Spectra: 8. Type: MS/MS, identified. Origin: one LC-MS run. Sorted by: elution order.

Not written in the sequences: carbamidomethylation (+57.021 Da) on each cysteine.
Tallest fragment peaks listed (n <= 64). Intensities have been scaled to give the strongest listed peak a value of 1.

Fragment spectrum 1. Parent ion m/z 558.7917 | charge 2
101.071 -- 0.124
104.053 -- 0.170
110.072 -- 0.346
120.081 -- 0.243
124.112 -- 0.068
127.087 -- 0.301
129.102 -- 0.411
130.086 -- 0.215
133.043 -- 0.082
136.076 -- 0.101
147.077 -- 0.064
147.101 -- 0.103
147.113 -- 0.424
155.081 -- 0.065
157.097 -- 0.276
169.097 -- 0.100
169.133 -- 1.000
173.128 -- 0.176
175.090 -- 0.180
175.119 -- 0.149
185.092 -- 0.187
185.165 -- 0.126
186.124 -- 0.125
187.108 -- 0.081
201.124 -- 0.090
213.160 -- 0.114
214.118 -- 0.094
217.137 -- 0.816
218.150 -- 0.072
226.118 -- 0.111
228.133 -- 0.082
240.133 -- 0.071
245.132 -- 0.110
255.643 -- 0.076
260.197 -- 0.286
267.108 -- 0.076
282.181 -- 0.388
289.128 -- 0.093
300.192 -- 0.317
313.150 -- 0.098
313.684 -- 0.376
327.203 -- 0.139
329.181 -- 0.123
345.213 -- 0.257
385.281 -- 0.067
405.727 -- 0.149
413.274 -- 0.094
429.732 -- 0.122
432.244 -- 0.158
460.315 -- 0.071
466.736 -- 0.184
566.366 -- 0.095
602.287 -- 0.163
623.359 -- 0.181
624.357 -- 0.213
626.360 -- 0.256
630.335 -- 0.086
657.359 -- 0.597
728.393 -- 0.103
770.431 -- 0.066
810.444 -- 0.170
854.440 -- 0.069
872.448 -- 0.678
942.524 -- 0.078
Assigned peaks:
* 147.11 = y1
* 345.21 = y3
* 432.24 = y4
* 657.36 = y6
* 329.18 = y6^2
* 728.39 = y7
* 872.45 = y9
* 245.13 = b2
* 129.10 = y1-18
* 130.09 = y1-17
* 327.20 = y3-18
* 854.44 = y9-18
* 217.14 = a2
* 313.15 = int. PQS
* 101.07 = imm. Q
* 104.05 = imm. M
Peptide: LMGSAPQSPTK
How sure: 0.99

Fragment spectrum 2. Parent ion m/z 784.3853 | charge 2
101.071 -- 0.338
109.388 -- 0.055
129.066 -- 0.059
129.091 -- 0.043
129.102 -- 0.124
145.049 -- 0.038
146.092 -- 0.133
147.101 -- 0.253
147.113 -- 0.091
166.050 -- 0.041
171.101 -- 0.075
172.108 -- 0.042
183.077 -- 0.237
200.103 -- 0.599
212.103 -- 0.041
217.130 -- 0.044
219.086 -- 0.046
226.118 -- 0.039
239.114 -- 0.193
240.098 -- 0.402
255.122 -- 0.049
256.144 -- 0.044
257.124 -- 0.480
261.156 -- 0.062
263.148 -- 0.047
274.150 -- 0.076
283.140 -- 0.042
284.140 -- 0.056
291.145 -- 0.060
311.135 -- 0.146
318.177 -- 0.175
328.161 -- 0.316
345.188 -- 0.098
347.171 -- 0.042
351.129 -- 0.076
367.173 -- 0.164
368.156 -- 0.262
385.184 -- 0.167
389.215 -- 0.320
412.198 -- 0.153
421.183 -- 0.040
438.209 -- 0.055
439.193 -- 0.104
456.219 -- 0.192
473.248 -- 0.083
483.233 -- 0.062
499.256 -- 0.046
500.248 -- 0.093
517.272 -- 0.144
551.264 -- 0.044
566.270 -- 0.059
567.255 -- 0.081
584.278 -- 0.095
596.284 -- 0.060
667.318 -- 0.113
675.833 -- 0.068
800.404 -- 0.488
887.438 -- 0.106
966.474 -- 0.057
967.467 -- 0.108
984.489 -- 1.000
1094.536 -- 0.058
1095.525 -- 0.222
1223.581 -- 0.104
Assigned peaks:
* 147.11 = y1
* 261.16 = y2
* 318.18 = y3
* 389.22 = y4
* 517.27 = y5
* 800.40 = y7
* 887.44 = y8
* 984.49 = y9
* 200.10 = b2
* 328.16 = b3
* 456.22 = b4
* 584.28 = b5
* 129.10 = y1-18
* 500.25 = y5-17
* 966.47 = y9-18
* 967.47 = y9-17
* 1094.54 = y10-18
* 1095.53 = y10-17
* 1223.58 = y11-17
* 675.83 = y12-18^2
* 183.08 = b2-17
* 311.14 = b3-17
* 438.21 = b4-18
* 439.19 = b4-17
* 566.27 = b5-18
* 567.26 = b5-17
* 172.11 = a2
* 129.07 = int. AG
* 226.12 = int. QP
* 256.14 = int. PW-28
* 257.12 = int. QQ
* 284.14 = int. PW
* 385.18 = int. QQQ
* 412.20 = int. PWQ
* 483.23 = int. PWQA
* 596.28 = int. PSPWQ
* 667.32 = int. PSPWQA
* 101.07 = imm. Q
Peptide: AQQQQPSPWQAGNK
How sure: 0.99

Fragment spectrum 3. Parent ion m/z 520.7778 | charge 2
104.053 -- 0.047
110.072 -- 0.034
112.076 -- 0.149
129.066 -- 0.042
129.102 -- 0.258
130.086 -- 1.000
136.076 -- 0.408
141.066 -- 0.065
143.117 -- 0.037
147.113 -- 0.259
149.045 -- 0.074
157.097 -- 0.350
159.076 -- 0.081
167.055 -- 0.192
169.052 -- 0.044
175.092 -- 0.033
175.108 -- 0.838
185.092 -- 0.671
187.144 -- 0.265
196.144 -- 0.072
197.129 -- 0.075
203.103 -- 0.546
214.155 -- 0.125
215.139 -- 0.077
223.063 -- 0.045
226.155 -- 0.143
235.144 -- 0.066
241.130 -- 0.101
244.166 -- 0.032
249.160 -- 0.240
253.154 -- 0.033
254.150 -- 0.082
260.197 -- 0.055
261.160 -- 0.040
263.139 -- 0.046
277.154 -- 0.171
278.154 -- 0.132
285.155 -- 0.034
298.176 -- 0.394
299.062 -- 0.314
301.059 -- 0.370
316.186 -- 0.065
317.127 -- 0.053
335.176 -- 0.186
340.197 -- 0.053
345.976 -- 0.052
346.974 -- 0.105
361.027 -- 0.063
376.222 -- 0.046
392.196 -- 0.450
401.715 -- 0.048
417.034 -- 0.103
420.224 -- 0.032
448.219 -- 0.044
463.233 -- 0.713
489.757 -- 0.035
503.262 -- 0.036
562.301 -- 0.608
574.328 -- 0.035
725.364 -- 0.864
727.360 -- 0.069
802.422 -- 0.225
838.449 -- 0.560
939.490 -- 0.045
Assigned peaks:
* 147.11 = y1
* 278.15 = y2
* 335.18 = y3
* 392.20 = y4
* 463.23 = y5
* 562.30 = y6
* 725.36 = y7
* 838.45 = y8
* 939.49 = y9
* 203.10 = b2
* 316.19 = b3
* 129.10 = y1-18
* 130.09 = y1-17
* 185.09 = b2-18
* 298.18 = b3-18
* 175.11 = a2
* 129.07 = int. AG
* 187.14 = int. TL-28
* 197.13 = int. TL-18
* 215.14 = int. TL
* 235.14 = int. YV-28
* 249.16 = int. LY-28
* 263.14 = int. YV
* 277.15 = int. LY
* 285.16 = int. VAGG
* 317.13 = int. AGGM
* 376.22 = int. LYV
* 104.05 = imm. M
* 136.08 = imm. Y
Peptide: TTLYVAGGMK
How sure: 0.99

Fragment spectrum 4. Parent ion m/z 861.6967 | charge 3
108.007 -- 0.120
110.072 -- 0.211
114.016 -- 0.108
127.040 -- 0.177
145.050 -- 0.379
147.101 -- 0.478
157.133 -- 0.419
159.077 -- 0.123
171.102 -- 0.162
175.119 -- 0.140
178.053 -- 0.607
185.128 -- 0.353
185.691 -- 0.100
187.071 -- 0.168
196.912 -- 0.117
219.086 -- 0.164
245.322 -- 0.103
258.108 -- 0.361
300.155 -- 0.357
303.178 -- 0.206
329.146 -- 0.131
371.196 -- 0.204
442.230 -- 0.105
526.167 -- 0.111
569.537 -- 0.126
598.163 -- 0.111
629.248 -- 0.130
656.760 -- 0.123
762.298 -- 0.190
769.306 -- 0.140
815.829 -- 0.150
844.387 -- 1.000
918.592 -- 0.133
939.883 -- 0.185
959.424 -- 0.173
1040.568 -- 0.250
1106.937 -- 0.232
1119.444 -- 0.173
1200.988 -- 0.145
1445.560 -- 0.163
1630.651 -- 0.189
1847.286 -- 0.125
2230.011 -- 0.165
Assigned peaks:
* 175.12 = y1
* 303.18 = y2
* 844.39 = y7
* 959.42 = y8
* 1119.44 = y9
* 1630.65 = y13
* 815.83 = y13^2
* 1106.94 = y18^2
* 185.13 = b2
* 300.16 = b3
* 371.20 = b4
* 442.23 = b5
* 939.88 = y15-17^2
* 157.13 = a2
* 159.08 = int. AD-28
* 187.07 = int. AD
* 258.11 = int. EQ
* 329.15 = int. ADAA
* 110.07 = imm. H
Peptide: LADAAMDQHWSTHCDPNNSEQR
How sure: 0.90

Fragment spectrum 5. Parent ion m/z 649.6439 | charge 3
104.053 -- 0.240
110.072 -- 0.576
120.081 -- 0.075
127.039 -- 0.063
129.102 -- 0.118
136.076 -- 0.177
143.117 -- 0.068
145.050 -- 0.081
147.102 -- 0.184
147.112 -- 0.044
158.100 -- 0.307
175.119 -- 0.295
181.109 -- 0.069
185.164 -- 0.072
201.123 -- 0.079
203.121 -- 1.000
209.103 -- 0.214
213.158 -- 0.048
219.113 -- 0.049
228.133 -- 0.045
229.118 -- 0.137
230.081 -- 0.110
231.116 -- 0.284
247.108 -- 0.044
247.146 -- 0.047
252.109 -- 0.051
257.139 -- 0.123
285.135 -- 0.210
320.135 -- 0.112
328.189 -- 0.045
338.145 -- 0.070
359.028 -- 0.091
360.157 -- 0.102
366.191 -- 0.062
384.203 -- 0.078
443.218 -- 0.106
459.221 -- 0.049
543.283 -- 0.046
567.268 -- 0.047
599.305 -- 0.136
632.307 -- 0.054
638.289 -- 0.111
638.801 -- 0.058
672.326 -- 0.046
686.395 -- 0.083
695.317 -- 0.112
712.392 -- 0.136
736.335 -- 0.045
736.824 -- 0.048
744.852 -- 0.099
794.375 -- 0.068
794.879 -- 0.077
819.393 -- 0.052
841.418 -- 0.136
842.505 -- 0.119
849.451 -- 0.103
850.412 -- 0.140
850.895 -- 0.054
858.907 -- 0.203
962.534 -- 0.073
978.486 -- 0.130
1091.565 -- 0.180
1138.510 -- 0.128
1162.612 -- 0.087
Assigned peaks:
* 175.12 = y1
* 443.22 = y3
* 599.31 = y5
* 712.39 = y6
* 978.49 = y8
* 1138.51 = y9
* 638.29 = y10^2
* 695.32 = y11^2
* 744.85 = y12^2
* 794.38 = y13^2
* 858.91 = y14^2
* 231.12 = b2
* 360.16 = b3
* 459.22 = b4
* 672.33 = b6
* 736.34 = y12-17^2
* 203.12 = a2
* 201.12 = int. VE-28
* 229.12 = int. VE
* 252.11 = int. NH
* 104.05 = imm. M
* 110.07 = imm. H
* 794.88 = y13^2 iso1
Peptide: MVEVVNHCHELGVMHR
How sure: 0.99

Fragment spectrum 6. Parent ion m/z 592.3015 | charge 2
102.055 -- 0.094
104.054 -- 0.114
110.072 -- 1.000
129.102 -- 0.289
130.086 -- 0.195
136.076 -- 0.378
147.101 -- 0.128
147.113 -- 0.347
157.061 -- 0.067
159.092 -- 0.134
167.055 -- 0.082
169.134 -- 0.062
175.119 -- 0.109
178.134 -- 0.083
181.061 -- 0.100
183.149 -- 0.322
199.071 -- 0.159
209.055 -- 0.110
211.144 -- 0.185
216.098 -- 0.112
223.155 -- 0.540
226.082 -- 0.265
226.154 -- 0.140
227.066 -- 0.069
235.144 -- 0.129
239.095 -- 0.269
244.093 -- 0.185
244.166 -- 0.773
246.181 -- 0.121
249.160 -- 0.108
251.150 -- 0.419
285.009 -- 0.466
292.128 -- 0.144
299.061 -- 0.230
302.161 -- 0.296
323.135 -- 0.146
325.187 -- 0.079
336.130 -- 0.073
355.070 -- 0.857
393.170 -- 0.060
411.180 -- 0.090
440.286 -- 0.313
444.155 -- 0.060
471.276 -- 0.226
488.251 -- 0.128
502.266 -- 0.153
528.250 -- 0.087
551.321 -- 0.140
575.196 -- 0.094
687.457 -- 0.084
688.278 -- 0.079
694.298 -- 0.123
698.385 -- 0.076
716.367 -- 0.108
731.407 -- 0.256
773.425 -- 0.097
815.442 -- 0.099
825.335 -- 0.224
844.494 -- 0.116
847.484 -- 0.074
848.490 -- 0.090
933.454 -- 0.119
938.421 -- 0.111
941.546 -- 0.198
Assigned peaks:
* 147.11 = y1
* 246.18 = y2
* 773.43 = y7
* 933.45 = y8
* 251.15 = b2
* 411.18 = b3
* 694.30 = b6
* 825.34 = b7
* 938.42 = b8
* 129.10 = y1-18
* 130.09 = y1-17
* 393.17 = b3-18
* 223.16 = a2
* 444.16 = int. CPDA
* 528.25 = int. PDAML
* 104.05 = imm. M
* 110.07 = imm. H
Peptide: HLCPDAMLVK
How sure: 0.99
Likely co-fragmented peptide: ENPLYQPVPK (2+), giving b2 244.09, y2 244.17, y4 440.29, y6 731.41, y7 844.49, y8 941.55

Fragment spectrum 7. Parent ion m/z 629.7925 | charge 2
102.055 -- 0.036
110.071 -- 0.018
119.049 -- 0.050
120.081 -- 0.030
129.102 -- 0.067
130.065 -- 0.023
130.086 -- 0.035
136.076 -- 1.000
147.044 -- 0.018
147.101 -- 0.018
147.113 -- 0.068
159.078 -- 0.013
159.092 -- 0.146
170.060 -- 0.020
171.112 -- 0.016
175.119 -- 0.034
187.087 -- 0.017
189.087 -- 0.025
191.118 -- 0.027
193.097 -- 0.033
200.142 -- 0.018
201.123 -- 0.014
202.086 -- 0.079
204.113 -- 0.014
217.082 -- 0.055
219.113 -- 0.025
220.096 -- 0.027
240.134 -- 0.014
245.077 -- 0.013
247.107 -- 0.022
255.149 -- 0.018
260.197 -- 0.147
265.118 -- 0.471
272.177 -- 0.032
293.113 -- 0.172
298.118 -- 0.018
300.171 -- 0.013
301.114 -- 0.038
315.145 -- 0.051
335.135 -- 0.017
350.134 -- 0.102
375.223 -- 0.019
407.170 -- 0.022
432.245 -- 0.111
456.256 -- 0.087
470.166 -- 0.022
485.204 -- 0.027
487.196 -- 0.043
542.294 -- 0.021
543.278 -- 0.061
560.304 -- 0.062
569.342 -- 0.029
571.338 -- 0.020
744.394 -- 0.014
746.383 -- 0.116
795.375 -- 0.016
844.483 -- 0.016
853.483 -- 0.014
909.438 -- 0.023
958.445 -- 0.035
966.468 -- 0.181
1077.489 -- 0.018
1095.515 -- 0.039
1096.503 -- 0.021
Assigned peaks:
* 147.11 = y1
* 260.20 = y2
* 375.22 = y3
* 432.25 = y4
* 560.30 = y5
* 746.38 = y6
* 909.44 = y7
* 966.47 = y8
* 1095.52 = y9
* 293.11 = b2
* 350.13 = b3
* 129.10 = y1-18
* 130.09 = y1-17
* 542.29 = y5-18
* 543.28 = y5-17
* 265.12 = a2
* 301.11 = int. QGD
* 315.15 = int. WQ
* 407.17 = int. GYW
* 487.20 = int. WQGD
* 102.06 = imm. E
* 136.08 = imm. Y
* 159.09 = imm. W
Peptide: YEGYWQGDLK
How sure: 0.99

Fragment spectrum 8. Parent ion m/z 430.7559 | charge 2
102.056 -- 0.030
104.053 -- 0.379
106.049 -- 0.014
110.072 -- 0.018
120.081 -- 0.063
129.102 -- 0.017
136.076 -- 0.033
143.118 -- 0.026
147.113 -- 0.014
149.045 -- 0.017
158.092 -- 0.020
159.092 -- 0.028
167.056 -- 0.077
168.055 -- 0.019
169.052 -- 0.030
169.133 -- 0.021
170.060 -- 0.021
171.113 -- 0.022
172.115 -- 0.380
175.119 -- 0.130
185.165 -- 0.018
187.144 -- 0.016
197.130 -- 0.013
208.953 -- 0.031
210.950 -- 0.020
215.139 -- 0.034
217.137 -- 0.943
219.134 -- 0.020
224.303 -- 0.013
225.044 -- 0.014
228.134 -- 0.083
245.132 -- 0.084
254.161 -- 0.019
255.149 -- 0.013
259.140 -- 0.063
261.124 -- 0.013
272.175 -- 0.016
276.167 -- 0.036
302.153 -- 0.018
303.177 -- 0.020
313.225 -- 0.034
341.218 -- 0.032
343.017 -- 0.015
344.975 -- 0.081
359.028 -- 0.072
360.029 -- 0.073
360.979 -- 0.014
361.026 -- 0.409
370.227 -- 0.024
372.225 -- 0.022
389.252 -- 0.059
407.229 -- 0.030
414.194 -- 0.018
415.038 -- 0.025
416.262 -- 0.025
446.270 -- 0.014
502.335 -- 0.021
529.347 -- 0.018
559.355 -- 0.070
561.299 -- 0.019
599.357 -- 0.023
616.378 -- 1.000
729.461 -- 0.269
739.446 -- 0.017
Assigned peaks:
* 175.12 = y1
* 276.17 = y2
* 389.25 = y3
* 502.34 = y4
* 559.36 = y5
* 616.38 = y6
* 729.46 = y7
* 245.13 = b2
* 302.15 = b3
* 158.09 = y1-17
* 259.14 = y2-17
* 372.23 = y3-17
* 599.36 = y6-17
* 217.14 = a2
* 143.12 = int. LG-28
* 171.11 = int. LG
* 187.14 = int. IT-28
* 197.13 = int. IT-18
* 215.14 = int. IT
* 228.13 = int. LGG
* 341.22 = int. LGGL
* 104.05 = imm. M
Peptide: MLGGLITR
How sure: 0.99

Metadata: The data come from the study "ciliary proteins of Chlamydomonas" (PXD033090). Origin (species): Chlamydomonas reinhardtii. The sample: strain: 21gr (CC-1690, mt+); genotype: wild type; material: cilia. Digestion: trypsin. Fragmentation: HCD; instrument: Q Exactive HF.